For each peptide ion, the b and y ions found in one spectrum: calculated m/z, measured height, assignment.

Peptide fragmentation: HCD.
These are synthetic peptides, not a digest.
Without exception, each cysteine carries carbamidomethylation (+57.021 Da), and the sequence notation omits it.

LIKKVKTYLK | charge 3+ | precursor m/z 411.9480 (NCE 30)
974.6397   40 <b8+> / 879.5662   300 <y7+> / 751.4713   270 <y6+> / 652.4028   130 <y5+>
582.4337   40 <b5+> / 560.8763   470 <y9++> / 544.3655   70 <b9++> / 524.3079   190 <y4+>
504.3342   1000 <y8++> / 487.8235   120 <b8++> / 440.2867   160 <y7++> / 423.2602   80 <y3+>
355.7680   60 <b6++> / 260.1969   100 <y2+> / 242.1863   120 <b4++> / 227.1754   100 <b2+>
147.1128   280 <y1+>

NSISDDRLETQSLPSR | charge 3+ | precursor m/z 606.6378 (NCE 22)
1030.4800   11 <b9+> / 852.4316   54 <y15++> / 808.9156   435 <y14++> / 788.4261   33 <y7+>
752.3735   1000 <y13++> / 708.8575   130 <y12++> / 687.3784   33 <y6+> / 673.8127   11 <b12++>
651.3441   76 <y11++> / 630.2968   22 <b11++> / 593.8306   22 <y10++> / 566.2675   22 <b10++>
559.3198   98 <y5+> / 515.7437   11 <b9++> / 472.2878   22 <y4+> / 402.1983   22 <b4+>
394.7167   33 <y7++> / 359.2037   109 <y3+> / 315.1663   152 <b3+> / 202.0822   185 <b2+>

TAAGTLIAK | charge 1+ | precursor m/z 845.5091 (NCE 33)
744.4614   43 <y8+> / 699.4036   87 <b8+> / 673.4243   370 <y7+> / 628.3665   348 <b7+>
602.3872   326 <y6+> / 545.3657   174 <y5+> / 515.2824   1000 <b6+> / 444.3181   522 <y4+>
402.1983   522 <b5+> / 331.2340   717 <y3+> / 301.1506   283 <b4+> / 244.1292   152 <b3+>
218.1499   457 <y2+> / 173.0921   174 <b2+> / 147.1128   283 <y1+>

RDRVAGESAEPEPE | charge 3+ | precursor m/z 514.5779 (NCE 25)
649.3102   1000 <b12++> / 584.7889   20 <b11++> / 536.2625   180 <b10++> / 471.7412   10 <b9++>
245.1132   580 <y2+>

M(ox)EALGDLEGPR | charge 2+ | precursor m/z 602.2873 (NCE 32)
1056.5320   90 <y10+> / 927.4894   590 <y9+> / 856.4523   680 <y8+> / 743.3682   1000 <y7+>
686.3468   140 <y6+> / 633.2549   10 <b6+> / 571.3198   360 <y5+> / 461.2065   40 <b4+>
458.2358   100 <y4+> / 428.7298   10 <y8++> / 348.1224   860 <b3+> / 329.1932   330 <y3+>
277.0853   670 <b2+> / 272.1717   40 <y2+> / 175.1190   30 <y1+>

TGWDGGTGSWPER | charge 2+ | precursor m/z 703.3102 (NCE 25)
1247.5439   60 <y11+> / 1061.4647   1000 <y10+> / 1005.4061   100 <b10+> / 946.4377   840 <y9+>
889.4163   300 <y8+> / 832.3948   270 <y7+> / 819.3268   50 <b9+> / 731.3471   540 <y6+>
675.2733   80 <b7+> / 674.3256   150 <y5+> / 652.7864   90 <y12++> / 624.2756   500 <y11++>
587.2936   270 <y4+> / 574.2256   60 <b6+> / 531.2360   20 <y10++> / 517.2042   80 <b5+>
460.1827   460 <b4+> / 401.2143   910 <y3+> / 345.1557   340 <b3+> / 304.1616   40 <y2+>
175.1190   100 <y1+> / 159.0764   70 <b2+>

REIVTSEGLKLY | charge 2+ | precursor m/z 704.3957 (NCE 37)
1113.6262   250 <b10+> / 985.5313   960 <b9+> / 872.4472   1000 <b8+> / 815.4258   250 <b7+>
686.3832   120 <b6+> / 613.8588   400 <b11++> / 599.3511   120 <b5+> / 557.3168   20 <b10++>
498.3035   100 <b4+> / 436.7273   20 <b8++> / 423.2602   110 <y3+> / 295.1652   70 <y2+>
286.1510   40 <b2+> / 182.0812   90 <y1+>

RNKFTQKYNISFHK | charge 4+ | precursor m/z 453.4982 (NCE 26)
764.4070   154 <b12++> / 706.8697   77 <y11++> / 647.3624   77 <b5+> / 633.3355   461 <y10++>
631.3562   154 <y5+> / 590.8147   461 <b9++> / 582.8116   308 <y9++> / 555.6267   461 <b13+++>
533.7933   154 <b8++> / 518.2722   1000 <y4+> / 471.5822   154 <y11+++> / 460.9176   154 <b11+++>
452.2616   308 <b7++> / 431.9069   231 <b10+++> / 431.2401   385 <y3+> / 399.2463   461 <b3+>
394.2122   77 <b9+++> / 388.8769   154 <y9+++> / 284.1717   154 <y2+> / 273.6610   385 <b4++>
147.1128   692 <y1+>